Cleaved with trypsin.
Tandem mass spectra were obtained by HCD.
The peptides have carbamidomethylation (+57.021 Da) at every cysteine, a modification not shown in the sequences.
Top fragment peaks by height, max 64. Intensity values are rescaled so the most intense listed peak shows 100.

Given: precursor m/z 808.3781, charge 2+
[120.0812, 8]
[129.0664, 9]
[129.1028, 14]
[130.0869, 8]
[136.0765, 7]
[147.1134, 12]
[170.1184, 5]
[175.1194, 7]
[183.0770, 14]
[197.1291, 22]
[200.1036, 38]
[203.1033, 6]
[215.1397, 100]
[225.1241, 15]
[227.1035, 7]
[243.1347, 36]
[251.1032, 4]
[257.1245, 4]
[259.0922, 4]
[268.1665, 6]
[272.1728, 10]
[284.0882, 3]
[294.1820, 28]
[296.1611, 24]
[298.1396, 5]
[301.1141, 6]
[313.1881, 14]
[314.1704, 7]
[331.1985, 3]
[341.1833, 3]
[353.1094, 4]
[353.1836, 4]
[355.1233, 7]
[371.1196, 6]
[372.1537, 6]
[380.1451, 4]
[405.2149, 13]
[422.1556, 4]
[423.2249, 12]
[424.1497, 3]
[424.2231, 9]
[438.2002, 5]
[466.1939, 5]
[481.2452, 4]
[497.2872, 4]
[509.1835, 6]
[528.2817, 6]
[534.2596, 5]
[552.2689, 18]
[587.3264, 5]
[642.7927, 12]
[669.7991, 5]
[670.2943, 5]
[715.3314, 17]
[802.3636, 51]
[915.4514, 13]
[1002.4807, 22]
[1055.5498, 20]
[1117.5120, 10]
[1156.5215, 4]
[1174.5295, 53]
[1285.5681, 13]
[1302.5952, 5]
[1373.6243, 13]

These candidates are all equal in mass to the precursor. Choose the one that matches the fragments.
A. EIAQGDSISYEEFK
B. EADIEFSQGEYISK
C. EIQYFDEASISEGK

Answer: A, EIAQGDSISYEEFK. In terms of matched b and y ions, the counts are 14 for A, 1 for B and 4 for C.

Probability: 99%
Interpreted peaks: imm(F) = 120.08, y1-H2O = 129.10, y1-NH3 = 130.09, imm(Y) = 136.08, y1 = 147.11, AQ internal = 200.10, a2 = 215.14, b2-H2O = 225.12, b2 = 243.13, SY internal = 251.10, AQG internal = 257.12, EE internal = 259.09, y2 = 294.18, b3-H2O = 296.16, QGD internal = 301.11, IAQ internal = 313.19, b3 = 314.17, AQGD internal = 372.15, SYE internal = 380.15, y3-H2O = 405.21, YEE internal = 422.16, y3 = 423.22, b4-H2O = 424.22, b5-H2O = 481.25, y4-H2O = 534.26, y4 = 552.27, y11-H2O(2+) = 642.79, y5 = 715.33, y6 = 802.36, y7 = 915.45, y8 = 1002.48, y9 = 1117.51, y10-H2O = 1156.52, y10 = 1174.53, y11-NH3 = 1285.57, y11 = 1302.60, y12 = 1373.62